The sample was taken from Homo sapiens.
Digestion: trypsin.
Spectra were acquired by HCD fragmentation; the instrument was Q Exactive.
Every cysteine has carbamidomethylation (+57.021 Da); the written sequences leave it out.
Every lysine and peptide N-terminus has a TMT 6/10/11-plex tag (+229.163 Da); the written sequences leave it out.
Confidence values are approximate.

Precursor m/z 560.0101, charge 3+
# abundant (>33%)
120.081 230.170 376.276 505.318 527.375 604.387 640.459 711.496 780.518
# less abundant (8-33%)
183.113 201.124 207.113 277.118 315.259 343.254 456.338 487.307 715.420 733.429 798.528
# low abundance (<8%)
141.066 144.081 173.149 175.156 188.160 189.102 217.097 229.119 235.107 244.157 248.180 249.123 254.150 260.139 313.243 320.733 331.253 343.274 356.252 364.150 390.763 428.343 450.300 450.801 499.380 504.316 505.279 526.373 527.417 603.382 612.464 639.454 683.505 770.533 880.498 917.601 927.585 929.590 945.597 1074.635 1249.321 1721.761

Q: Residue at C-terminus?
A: Lysine (K).

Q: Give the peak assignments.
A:
- immonium F, 120.081
- int. EV-CO, 201.124
- int. SF-CO, 207.113
- int. SF-H2O, 217.097
- int. EV, 229.119
- whole tag, 230.170
- int. SF, 235.107
- y2-H2O++, 244.157
- int. FE-CO, 249.123
- int. FE, 277.118
- a1, 315.259
- b1, 343.254
- int. SFE, 364.150
- y1, 376.276
- a2, 428.343
- b2, 456.338
- y2-H2O, 487.307
- a3, 499.380
- y2, 505.318
- b3, 527.375
- y3, 604.387
- a4, 612.464
- b4, 640.459
- a5, 683.505
- b5, 711.496
- y4-H2O, 715.420
- y4, 733.429
- a6, 770.533
- b6-H2O, 780.518
- b6, 798.528
- y5, 880.498
- a7, 917.601
- b7-H2O, 927.585
- b7, 945.597
- b8, 1074.635

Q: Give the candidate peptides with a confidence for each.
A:
1) ILALASFEVEK	99%

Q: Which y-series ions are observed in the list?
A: y1, y2, y3, y4 and y5.

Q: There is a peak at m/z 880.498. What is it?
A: The signal at m/z 880.498 corresponds to y5, namely the last 5 residues (FEVEK), charge 1+.

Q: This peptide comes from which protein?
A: Protein LZIC (LZIC, Q8WZA0), residues 177 to 187.